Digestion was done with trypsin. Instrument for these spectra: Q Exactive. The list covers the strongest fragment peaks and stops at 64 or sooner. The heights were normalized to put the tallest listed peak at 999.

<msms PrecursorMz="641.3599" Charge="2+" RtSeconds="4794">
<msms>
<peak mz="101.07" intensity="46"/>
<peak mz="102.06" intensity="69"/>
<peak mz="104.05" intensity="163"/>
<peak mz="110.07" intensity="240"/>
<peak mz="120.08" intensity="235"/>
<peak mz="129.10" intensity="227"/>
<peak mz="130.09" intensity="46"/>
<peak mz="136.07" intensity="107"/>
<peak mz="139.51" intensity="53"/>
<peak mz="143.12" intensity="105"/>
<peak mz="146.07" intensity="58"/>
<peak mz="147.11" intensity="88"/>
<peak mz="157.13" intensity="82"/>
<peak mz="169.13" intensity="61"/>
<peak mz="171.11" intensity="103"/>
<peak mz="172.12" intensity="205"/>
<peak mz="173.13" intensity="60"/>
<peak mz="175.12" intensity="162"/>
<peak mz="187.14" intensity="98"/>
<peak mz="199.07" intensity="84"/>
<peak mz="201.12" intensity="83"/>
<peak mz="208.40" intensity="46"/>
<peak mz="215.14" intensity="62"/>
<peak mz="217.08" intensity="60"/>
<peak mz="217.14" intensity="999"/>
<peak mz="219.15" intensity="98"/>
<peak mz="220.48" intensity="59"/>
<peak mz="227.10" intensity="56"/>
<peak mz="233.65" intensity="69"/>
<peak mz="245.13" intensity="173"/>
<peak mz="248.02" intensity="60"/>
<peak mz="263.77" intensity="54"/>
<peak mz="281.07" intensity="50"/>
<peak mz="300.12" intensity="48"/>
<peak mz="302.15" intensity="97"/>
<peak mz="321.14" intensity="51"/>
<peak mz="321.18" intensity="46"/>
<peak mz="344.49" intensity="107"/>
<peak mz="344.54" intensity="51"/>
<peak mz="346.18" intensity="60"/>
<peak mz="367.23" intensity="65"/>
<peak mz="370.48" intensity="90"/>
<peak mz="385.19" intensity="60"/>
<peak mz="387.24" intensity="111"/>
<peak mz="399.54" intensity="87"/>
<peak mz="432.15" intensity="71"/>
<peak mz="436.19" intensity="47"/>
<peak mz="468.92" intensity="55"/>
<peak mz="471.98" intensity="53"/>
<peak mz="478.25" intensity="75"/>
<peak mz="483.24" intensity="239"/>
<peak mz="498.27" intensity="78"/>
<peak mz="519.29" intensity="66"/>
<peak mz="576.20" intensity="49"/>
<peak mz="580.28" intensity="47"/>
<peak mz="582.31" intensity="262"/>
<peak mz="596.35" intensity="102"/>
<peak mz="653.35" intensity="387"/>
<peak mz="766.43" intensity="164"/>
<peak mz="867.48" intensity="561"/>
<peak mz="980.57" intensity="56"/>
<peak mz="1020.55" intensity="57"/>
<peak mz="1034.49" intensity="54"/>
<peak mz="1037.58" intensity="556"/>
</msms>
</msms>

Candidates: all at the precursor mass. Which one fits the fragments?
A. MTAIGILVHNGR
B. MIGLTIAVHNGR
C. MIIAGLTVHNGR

The peptide is MIGLTIAVHNGR (B). b and y ions matched: 4 for A, 12 for B and 7 for C.

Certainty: confident, 99%
Labelled peaks: 104.05 = imm(M), 110.07 = imm(H), 143.12 = IG-CO internal, 171.11 = IG internal, 175.12 = y1, 187.14 = LT-CO internal, 215.14 = LT internal, 217.14 = a2, 245.13 = b2, 302.15 = b3, 346.18 = y3, 483.24 = y4, 498.27 = b5-H2O, 519.29 = y10++, 582.31 = y5, 653.35 = y6, 766.43 = y7, 867.48 = y8, 980.57 = y9, 1020.55 = y10-NH3, 1037.58 = y10